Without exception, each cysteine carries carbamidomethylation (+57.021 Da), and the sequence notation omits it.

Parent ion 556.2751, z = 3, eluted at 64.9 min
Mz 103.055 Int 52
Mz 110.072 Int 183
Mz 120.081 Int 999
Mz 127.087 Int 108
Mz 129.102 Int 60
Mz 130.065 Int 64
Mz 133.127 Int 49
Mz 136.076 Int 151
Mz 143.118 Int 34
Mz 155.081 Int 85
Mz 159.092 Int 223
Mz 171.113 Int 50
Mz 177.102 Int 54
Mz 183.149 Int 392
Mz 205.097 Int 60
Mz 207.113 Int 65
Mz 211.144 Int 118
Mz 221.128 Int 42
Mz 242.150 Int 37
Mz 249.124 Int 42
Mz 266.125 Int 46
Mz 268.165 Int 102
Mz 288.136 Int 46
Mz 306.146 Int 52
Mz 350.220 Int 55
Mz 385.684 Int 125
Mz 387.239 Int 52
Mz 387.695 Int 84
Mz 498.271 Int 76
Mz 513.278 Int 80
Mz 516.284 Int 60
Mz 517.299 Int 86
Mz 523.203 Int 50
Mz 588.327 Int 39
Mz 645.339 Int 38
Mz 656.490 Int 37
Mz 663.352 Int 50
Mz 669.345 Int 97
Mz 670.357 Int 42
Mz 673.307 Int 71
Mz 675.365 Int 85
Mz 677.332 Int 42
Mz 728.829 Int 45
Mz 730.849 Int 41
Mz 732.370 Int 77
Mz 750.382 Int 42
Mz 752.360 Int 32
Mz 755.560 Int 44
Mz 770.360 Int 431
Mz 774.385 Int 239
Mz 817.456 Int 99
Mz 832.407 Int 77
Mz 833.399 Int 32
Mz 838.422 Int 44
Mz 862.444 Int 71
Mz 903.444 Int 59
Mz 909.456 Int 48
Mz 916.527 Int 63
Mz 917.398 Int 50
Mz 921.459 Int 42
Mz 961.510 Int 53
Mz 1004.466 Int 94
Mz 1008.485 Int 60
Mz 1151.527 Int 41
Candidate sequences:
- PLGFTFSFPCHQTK | firm, 99%
Elemental formula: C78H111N19O20S
Calculated monoisotopic mass: 1665.7973 Da
Share of listed intensity explained: 58%
From protein: Hexokinase-2 (HK2, P52789)
Organism: Homo sapiens
Observed mass: 1665.803 Da
Order not shown by the fragments: P1-L2, F4-T5, H11-K14
Fragment matches:
ion	m/z
imm. H	110.07
imm. F	120.08
y1-H2O	129.10
int. LG-CO	143.12
int. LG	171.11
int. GF-CO	177.10
a2	183.15
int. GF	205.10
b2	211.14
int. FT-CO	221.13
int. FT	249.12
int. HQ	266.13
b3	268.17
int. GFT-H2O	288.14
int. GFT	306.15
y6(2+)	385.68
b5-H2O	498.27
y4	513.28
b5	516.28
b6-H2O	645.34
b6	663.35
y5	673.31
y12(2+)	728.83
b7-H2O	732.37
b7	750.38
y6	770.36
y8	1004.47
y9	1151.53

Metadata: Sample species: Homo sapiens. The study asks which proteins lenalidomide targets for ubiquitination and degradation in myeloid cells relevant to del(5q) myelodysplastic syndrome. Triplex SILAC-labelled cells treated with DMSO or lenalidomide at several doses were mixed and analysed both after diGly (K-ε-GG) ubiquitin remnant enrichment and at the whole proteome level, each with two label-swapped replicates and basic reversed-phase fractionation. Sample details: extract: diGly (K-epsilon-GG) ubiquitin remnant enrichment; method: triplex SILAC (light/medium/heavy), basic reversed-phase fractionation, Q Exactive; silac mix: light DMSO, medium lenalidomide 1 uM, heavy lenalidomide 10 uM; fraction: 4. MS/MS fragmentation: HCD.